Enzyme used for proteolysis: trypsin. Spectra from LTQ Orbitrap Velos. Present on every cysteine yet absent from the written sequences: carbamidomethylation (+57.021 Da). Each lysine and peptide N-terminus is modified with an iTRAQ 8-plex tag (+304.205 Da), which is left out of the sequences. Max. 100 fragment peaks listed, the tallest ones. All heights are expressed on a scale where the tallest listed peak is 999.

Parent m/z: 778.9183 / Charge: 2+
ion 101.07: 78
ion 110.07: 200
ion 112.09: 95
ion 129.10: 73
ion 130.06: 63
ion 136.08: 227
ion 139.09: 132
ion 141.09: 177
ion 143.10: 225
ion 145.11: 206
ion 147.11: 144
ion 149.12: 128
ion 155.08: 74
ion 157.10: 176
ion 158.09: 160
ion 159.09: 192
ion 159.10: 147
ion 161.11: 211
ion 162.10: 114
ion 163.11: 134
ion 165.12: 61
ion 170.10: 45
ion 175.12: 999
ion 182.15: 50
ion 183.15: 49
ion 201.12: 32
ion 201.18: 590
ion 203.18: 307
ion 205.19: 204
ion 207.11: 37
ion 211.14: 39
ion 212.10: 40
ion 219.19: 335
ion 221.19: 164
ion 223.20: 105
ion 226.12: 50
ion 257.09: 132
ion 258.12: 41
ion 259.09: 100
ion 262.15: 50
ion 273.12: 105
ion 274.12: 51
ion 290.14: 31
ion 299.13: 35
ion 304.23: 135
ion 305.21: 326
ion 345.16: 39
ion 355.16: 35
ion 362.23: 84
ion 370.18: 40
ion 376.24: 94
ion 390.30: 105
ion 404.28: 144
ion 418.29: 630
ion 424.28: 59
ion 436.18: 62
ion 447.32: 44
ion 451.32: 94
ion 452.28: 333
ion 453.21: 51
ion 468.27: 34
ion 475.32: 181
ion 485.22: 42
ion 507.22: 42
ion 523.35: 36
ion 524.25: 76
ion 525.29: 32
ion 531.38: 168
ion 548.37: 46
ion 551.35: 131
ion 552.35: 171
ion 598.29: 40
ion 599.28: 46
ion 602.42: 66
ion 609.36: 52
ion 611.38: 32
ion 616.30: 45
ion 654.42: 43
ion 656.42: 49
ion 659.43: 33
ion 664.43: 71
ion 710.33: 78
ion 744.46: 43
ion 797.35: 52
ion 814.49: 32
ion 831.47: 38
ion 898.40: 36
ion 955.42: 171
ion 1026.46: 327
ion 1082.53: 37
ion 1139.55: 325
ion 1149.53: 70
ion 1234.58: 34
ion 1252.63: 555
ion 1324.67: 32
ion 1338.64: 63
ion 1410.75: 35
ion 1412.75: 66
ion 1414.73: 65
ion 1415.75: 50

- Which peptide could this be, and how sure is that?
  LIAGTSWAYDR - 99%

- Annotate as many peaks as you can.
  m/z 112.09: Imm-R-NH3
m/z 136.08: Imm-Y
m/z 158.09: y1-NH3
m/z 159.09: Imm-W
m/z 175.12: y1
m/z 273.12: y2-NH3
m/z 290.14: y2
m/z 305.21: intact tag
m/z 345.16: internal-SWA
m/z 390.30: a1
m/z 418.29: b1
m/z 436.18: y3-NH3
m/z 453.21: y3
m/z 507.22: y4-NH3
m/z 524.25: y4
m/z 531.38: b2
m/z 602.42: b3
m/z 710.33: y5
m/z 797.35: y6
m/z 898.40: y7
m/z 955.42: y8
m/z 1026.46: y9
m/z 1139.55: y10

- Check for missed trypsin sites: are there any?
  No site was missed.

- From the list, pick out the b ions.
  b1, b2 and b3.

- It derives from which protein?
  Uncharacterized protein (PHATRDRAFT_45423, B7FXM6), residues 400 to 410.

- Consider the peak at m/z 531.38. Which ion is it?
  m/z 531.38 is due to b2, that is, the first 2 residues (LI), charge 1+.